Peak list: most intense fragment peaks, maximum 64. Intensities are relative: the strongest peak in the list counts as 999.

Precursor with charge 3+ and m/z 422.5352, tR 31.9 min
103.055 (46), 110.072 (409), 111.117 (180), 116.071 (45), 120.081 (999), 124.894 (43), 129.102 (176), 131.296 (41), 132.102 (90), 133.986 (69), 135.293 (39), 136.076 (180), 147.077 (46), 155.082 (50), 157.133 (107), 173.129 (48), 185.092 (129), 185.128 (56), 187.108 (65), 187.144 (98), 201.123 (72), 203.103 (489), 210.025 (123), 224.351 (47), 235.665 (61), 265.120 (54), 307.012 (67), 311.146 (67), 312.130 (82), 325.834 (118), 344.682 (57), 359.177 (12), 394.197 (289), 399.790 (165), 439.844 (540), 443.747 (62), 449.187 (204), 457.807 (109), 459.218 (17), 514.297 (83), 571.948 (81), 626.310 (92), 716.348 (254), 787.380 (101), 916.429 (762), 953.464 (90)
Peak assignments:
ion	m/z
y(2)	203.103
b(3)	312.130
b(4)	449.187
b(7)	716.348
b(8)	787.380
b(8)++	394.197
b(9)	916.429
y(2)-H2O	185.092
a(2)	147.077
internal PG	155.082
internal IA-CO	157.133
internal IA	185.128
immonium H	110.072
immonium F	120.081
Leading candidate: SSHHPGIAEFPS
Estimated confidence: 99%
Next best: -
Mass error: +0.1 ppm
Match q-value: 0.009
Source protein: Fibrinogen alpha chain (FGA, P02671)
Protein's organism: Homo sapiens
Neutral mass: 1264.584 Da
Order not fixed by the main ion series: S1-H3, P5-I7, P11-S12

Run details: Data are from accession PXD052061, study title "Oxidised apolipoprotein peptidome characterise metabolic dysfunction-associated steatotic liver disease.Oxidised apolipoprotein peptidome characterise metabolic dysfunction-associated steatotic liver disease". Sampled organism(s): Homo sapiens. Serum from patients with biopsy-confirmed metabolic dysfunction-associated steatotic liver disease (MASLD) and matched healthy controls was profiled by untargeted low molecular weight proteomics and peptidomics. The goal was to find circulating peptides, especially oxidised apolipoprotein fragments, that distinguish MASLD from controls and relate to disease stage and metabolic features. Sample conditions: material: serum. The analysis was done without digesting the sample with a protease. The data come from Q Exactive.